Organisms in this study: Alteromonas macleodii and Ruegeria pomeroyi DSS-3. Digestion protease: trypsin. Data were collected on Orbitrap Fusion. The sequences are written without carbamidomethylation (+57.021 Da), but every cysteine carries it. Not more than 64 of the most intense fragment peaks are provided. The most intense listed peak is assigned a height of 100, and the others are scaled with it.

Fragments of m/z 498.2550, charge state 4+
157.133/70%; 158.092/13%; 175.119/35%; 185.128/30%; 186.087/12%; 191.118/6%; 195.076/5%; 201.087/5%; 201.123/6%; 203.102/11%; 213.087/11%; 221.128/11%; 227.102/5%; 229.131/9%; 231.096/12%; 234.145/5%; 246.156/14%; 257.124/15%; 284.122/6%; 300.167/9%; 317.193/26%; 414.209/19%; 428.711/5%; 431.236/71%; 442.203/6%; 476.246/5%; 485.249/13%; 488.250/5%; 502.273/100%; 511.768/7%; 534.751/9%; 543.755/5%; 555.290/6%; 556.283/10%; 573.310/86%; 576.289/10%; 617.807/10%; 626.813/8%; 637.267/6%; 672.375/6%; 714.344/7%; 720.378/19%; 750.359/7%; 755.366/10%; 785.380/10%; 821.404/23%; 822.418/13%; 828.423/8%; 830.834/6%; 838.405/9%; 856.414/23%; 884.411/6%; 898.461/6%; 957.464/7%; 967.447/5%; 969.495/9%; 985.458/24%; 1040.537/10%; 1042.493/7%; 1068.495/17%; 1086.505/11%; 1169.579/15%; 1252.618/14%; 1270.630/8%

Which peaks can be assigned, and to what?
- 175.119: y1 +R
- 246.156: y2 +A
- 317.193: y3 +A
- 431.236: y4 +N
- 502.273: y5 +A
- 573.310: y6 +A
- 720.378: y7 +F
- 185.128: b2 +AL
- 898.461: b8
- 969.495: b9 +A
- 485.249: b9^2+
- 1040.537: b10 +A
- 1169.579: b11 +E
- 1270.630: b12 +T
- 158.092: y1-NH3
- 229.131: y2-NH3
- 300.167: y3-NH3
- 414.209: y4-NH3
- 556.283: y6-NH3
- 476.246: b9-H2O^2+
- 511.768: b10-H2O^2+
- 576.289: b11-H2O^2+
- 1252.618: b12-H2O
- 626.813: b12-H2O^2+
- 157.133: a2
- 186.087: int(AN)
- 201.087: int(EA)
- 203.102: int(TE-CO)
- 213.087: int(TE-H2O)
- 227.102: int(PE)
- 231.096: int(TE)
- 257.124: int(AAN)
- 488.250: int(TETR)

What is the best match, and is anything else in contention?
ALTETRPEAAETFAANAAR [99%]

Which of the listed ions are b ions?
b2, b8, b9, b10, b11 and b12.